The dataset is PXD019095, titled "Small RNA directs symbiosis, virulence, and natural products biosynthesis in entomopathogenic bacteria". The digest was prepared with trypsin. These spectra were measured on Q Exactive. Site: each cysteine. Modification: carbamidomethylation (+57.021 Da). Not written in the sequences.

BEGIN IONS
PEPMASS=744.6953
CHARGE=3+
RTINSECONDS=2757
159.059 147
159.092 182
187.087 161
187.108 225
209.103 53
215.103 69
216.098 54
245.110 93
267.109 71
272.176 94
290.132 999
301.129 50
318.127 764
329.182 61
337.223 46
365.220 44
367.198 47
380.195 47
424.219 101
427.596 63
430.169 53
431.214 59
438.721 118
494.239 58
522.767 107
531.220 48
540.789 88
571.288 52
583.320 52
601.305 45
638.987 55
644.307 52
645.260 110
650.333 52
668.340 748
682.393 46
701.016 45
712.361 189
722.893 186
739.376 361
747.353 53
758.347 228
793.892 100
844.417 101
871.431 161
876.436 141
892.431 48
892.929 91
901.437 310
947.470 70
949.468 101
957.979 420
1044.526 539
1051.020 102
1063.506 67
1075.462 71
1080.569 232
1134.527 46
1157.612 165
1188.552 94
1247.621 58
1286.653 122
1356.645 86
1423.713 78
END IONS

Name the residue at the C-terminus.
Lysine, K.

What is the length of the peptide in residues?
19 amino acid residues.

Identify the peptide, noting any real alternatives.
MWINTYHELPAHAPFGGYK
Reliability: 0.99

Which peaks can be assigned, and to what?
a2 (290.132); b2 (318.127); y6 (668.340); y10 (1044.526); y17^2 (957.979); y7 (739.376); y16^2 (901.437); y13^2 (712.361); immonium W (159.092); y11 (1157.612); y8 (876.436); y12 (1286.653); y8^2 (438.721); y10^2 (522.767); y18^2 (1051.020); y4 (424.219); y15^2 (844.417); y17-17^2 (949.468); y14^2 (793.892); b9 (1188.552); y16-17^2 (892.929); b11 (1356.645); y13 (1423.713); b8 (1075.462); int. HE (267.109); y9 (947.470); int. INT (329.182); b3 (431.214); y17^3 (638.987); int. NT (216.098); int. AH (209.103); int. YHE (430.169); b12^2 (747.353); y5 (571.288); int. YH (301.129); int. TYHE (531.220); y16-18^2 (892.431); y3 (367.198); int. HEL (380.195); y18^3 (701.016)